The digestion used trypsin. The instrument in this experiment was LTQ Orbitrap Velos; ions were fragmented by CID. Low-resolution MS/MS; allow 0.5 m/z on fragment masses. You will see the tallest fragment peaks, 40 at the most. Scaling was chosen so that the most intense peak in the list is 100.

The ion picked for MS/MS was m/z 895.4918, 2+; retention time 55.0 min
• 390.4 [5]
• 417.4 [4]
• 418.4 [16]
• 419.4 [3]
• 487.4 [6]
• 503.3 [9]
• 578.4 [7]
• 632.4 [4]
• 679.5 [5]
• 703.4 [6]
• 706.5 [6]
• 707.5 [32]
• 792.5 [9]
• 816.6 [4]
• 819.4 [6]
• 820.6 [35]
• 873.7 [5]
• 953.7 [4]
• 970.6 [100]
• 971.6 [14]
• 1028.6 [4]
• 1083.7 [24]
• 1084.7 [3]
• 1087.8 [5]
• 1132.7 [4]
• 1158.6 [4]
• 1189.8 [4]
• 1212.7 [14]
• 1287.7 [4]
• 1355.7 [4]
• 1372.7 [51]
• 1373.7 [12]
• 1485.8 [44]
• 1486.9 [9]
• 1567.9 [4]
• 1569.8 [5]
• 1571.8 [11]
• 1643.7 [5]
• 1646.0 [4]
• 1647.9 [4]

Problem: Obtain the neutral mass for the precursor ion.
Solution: In daltons, 1788.969, from (m/z − 1.00728) × 2.

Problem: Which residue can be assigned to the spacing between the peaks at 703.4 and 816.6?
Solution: Taking the difference yields 113.2, in agreement with leucine or isoleucine (L/I), residue mass 113.1.

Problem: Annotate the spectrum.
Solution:
mz,ion
503.3,y4
632.4,y5 +E
703.4,y6 +A
816.6,y7 +L
970.6,y9 +PG
1083.7,y10 +L
1212.7,y11 +E
1372.7,y12 +C[Carbamidomethyl]
418.4,b1 +[iTRAQ8plex]-I
578.4,b2 +C[Carbamidomethyl]
707.5,b3 +E
820.6,b4 +L
1087.8,b7 +PGL
1158.6,b8 +A
1287.7,b9 +E
953.7,y9-NH3
1355.7,y12-NH3
390.4,a1
679.5,a3
792.5,a4
419.4,b1 M+1
971.6,y9 M+1
1084.7,y10 M+1
1373.7,y12 M+1

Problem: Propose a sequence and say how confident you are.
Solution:
  [iTRAQ8plex]-IC[Carbamidomethyl]ELPGLAEQVTR, probability 99%

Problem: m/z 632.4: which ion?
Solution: That's y5 at m/z 632.4, in other words the last 5 residues (EQVTR), charge 1+.

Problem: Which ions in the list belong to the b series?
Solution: b1, b2, b3, b4, b7, b8 and b9.

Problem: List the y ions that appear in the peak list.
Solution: y4, y5, y6, y7, y9, y10, y11 and y12.

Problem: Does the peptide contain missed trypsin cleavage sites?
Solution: The peptide contains none.